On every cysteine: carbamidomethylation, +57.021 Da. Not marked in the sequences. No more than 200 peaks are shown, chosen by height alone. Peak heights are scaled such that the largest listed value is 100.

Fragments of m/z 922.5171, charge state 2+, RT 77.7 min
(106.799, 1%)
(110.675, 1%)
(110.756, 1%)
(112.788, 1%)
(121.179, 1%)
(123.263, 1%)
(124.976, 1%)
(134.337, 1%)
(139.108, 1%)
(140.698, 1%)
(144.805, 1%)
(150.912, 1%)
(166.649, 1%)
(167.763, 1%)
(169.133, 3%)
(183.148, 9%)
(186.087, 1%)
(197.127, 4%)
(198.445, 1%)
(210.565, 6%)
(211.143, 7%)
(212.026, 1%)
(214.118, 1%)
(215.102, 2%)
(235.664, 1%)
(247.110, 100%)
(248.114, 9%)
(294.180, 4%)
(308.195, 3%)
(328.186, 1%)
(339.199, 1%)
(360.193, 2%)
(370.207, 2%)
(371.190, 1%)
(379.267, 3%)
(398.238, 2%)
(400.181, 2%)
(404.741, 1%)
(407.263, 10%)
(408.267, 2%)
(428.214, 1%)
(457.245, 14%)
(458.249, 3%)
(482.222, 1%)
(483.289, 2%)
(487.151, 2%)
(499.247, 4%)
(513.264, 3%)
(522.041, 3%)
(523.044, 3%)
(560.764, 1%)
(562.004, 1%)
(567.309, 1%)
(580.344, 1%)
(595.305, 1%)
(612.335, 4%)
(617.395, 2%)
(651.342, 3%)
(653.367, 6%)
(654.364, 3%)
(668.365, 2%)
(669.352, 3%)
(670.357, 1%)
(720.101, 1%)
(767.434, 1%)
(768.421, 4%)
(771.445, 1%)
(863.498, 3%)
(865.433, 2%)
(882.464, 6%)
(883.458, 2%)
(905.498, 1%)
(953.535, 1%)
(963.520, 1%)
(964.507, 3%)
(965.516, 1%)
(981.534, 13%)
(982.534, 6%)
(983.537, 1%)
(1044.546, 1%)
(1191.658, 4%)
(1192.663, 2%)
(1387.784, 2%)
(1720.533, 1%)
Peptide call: VDVGQIGVNVPIPVPLPM
Match confidence: confident, 99%
Mods: none | Molecular formula: C85H142N20O23S | Calculated monoisotopic mass: 1843.0277 Da | Mass error: -4.4 ppm | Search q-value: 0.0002 | Cleavage: one end was not made by the enzyme
Fragment assignments:
169.13,internal VP-CO
183.15,internal PI-CO
186.09,internal GQ
197.13,internal VP
211.14,internal PI
214.12,internal VN
215.10,b2
247.11,y2
248.11,y2 iso1
294.18,internal PVP
308.20,internal PIP
360.19,y3
370.21,internal GVNV
371.19,b4
398.24,internal VGQI
400.18,internal DVGQ
407.26,internal VPIP
408.27,internal VPIP iso1
457.25,y4
458.25,y4 iso1
482.22,b5-NH3
499.25,b5
595.31,b6-NH3
612.34,b6
617.40,internal PIPVPL
651.34,b7-H2O
653.37,y6
654.36,y6 iso1
669.35,b7
670.36,b7 iso1
768.42,b8
863.50,y8
865.43,b9-NH3
882.46,b9
953.54,a10
963.52,b10-H2O
964.51,b10-NH3
965.52,b10-NH3 iso1
981.53,b10
982.53,b10 iso1
983.54,b10 iso2
1191.66,b12
1192.66,b12 iso1
1387.78,b14

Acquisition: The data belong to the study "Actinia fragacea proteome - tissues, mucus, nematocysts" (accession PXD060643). Sample from Actinia fragacea. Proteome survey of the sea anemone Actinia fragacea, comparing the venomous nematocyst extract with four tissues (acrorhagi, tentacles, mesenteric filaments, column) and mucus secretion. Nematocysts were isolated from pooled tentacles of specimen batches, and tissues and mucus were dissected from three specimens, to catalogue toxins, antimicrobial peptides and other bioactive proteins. The sample: extract: SDT buffer protein extract, trypsin digest. Proteolysis: trypsin. Acquired on Q Exactive HF.